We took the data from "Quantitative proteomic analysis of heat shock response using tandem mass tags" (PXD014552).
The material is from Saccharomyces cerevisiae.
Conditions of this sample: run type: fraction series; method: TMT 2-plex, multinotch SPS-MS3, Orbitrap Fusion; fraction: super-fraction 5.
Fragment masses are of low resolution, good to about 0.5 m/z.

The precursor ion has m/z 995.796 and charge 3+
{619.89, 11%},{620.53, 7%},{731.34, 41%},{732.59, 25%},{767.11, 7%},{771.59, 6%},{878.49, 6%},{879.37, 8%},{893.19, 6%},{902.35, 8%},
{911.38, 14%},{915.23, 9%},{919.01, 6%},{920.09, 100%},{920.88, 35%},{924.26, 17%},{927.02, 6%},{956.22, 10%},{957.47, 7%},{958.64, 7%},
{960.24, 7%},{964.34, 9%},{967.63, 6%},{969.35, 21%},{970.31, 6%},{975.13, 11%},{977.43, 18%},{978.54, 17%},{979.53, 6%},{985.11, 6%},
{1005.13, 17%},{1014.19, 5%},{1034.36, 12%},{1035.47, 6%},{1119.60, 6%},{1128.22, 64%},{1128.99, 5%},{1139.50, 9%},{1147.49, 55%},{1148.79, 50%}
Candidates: unassigned